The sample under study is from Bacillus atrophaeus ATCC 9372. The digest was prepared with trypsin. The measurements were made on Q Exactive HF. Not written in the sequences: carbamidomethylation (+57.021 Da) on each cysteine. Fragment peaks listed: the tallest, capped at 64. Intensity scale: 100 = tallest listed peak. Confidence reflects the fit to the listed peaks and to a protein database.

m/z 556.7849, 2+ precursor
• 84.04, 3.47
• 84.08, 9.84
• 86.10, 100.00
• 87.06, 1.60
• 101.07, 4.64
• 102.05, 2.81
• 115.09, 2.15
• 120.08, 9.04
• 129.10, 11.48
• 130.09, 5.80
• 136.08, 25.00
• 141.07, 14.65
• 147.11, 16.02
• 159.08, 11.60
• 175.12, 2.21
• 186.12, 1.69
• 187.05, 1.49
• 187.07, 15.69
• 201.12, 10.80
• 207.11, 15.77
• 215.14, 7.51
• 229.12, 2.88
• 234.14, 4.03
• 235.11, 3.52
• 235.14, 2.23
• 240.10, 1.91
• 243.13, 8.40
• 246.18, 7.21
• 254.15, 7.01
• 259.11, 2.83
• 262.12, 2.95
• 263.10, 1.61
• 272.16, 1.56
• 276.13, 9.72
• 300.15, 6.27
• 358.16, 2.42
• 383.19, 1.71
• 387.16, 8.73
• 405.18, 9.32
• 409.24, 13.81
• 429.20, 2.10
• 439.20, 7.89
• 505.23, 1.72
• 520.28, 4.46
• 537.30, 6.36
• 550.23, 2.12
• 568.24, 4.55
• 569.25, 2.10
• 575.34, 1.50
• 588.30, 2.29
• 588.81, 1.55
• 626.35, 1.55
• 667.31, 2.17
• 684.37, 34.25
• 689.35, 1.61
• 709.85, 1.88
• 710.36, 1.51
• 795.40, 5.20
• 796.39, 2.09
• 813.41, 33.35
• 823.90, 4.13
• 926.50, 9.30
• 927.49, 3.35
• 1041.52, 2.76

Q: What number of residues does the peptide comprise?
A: Length: 9 residues.

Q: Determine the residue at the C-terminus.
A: That is lysine (K).

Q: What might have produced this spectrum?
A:
1. ADIEFQYVK - 0.99

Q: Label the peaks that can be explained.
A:
m/z 84.04: Imm-E-H2O
m/z 84.08: Imm-K-NH3
m/z 86.10: Imm-L/I
m/z 101.07: Imm-Q
m/z 102.05: Imm-E
m/z 120.08: Imm-F
m/z 129.10: y1-H2O
m/z 130.09: y1-NH3
m/z 136.08: Imm-Y
m/z 147.11: y1
m/z 159.08: a2
m/z 187.07: b2
m/z 201.12: int(DI-CO)
m/z 215.14: int(IE-CO)
m/z 229.12: int(DI)
m/z 243.13: int(IE)
m/z 246.18: y2
m/z 272.16: a3
m/z 276.13: int(FQ)
m/z 300.15: b3
m/z 358.16: int(DIE)
m/z 387.16: int(EFQ-H2O)
m/z 405.18: int(EFQ)
m/z 409.24: y3
m/z 429.20: b4
m/z 439.20: int(FQY)
m/z 505.23: int(DIEF)
m/z 520.28: y4-NH3
m/z 537.30: y4
m/z 568.24: int(EFQY)
m/z 684.37: y5
m/z 795.40: y6-H2O
m/z 796.39: y6-NH3
m/z 813.41: y6
m/z 926.50: y7
m/z 1041.52: y8

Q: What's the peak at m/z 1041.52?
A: The ion at m/z 1041.52 is y8, corresponding to the last 8 residues (DIEFQYVK), charge 1+.

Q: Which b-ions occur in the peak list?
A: b2, b3 and b4.